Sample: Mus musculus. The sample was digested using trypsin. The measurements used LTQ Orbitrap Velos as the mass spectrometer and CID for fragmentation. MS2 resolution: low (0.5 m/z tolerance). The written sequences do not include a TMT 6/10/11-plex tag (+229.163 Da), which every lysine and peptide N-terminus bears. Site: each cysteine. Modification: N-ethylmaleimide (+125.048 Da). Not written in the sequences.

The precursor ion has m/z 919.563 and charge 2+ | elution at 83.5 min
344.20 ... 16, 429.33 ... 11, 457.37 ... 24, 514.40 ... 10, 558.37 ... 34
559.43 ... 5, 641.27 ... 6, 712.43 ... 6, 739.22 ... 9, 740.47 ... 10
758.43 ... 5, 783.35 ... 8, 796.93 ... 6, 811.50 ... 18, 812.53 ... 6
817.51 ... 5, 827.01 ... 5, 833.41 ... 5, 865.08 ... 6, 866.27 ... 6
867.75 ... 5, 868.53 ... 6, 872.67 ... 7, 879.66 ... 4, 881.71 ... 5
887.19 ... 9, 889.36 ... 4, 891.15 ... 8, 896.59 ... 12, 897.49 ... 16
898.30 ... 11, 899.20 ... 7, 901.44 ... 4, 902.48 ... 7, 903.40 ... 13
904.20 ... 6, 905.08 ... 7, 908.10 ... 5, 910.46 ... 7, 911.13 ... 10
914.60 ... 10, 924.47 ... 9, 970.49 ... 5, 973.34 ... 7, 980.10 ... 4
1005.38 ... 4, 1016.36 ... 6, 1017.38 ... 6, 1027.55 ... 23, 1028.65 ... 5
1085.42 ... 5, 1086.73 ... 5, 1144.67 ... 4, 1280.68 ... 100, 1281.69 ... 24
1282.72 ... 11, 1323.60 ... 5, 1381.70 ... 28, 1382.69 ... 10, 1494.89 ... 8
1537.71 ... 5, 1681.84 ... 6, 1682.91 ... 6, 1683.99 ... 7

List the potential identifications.
NITPGVLPPAYIVVR
Probability correct: 0.99

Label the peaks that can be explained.
344.20,b1
429.33,a2
457.37,b2
514.40,y9²⁺
558.37,b3
559.43,b3 13C
712.43,b5
739.22,y14-H2O²⁺
783.35,a6
811.50,b6
812.53,b6 13C
817.51,y7
896.59,a7 or y8-H2O
897.49,y8-NH3
898.30,y8-NH3 13C
910.46,prec-H2O²⁺
914.60,y8
924.47,b7
1027.55,y9
1028.65,y9 13C
1280.68,y12
1281.69,y12 13C
1381.70,y13
1382.69,y13 13C
1494.89,y14

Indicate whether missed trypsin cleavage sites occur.
No missed cleavages.

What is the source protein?
Glucosaminyl (N-acetyl) transferase 2 (I blood group) (Gcnt2, Q7TPQ8), residues 212 to 226.

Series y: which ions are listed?
y7, y8, y9, y12, y13 and y14.